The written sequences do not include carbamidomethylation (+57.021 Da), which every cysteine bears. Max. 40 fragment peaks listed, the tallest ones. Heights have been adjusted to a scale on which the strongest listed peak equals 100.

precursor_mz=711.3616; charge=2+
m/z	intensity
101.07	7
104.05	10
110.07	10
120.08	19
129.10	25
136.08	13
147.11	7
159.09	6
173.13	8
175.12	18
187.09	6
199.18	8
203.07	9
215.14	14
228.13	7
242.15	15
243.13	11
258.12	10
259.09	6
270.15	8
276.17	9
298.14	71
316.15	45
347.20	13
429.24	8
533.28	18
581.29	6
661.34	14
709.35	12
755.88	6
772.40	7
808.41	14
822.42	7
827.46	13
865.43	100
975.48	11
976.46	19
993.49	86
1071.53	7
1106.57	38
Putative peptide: DSIIQGFQWATR
Conf.: 0.99
Modified residues: none; Formula: C64H96N18O19; Error: -0.9 ppm; Explained intensity: 73%; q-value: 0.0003; Precursor neutral mass: 1420.709 Da; Order not shown by the fragments: D1-S2
Fragment matches:
- imm. Q, 101.07
- imm. F, 120.08
- imm. W, 159.09
- y1+, 175.12
- b2+, 203.07
- internal-IQ, 242.15
- internal-WA, 258.12
- y2+, 276.17
- b3-H2O+, 298.14
- b3+, 316.15
- y3+, 347.20
- b4+, 429.24
- y4+, 533.28
- y5+, 661.34
- y6+, 808.41
- y7+, 865.43
- y8-H2O+, 975.48
- y8-NH3+, 976.46
- y8+, 993.49
- y9+, 1106.57

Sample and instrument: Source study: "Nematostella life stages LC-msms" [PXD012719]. The sample was obtained from Nematostella vectensis. The peptides result from digestion with trypsin. For these measurements the instrument was Q Exactive. Processing: isotope clusters collapsed and converted to charge 1; other peaks left as measured.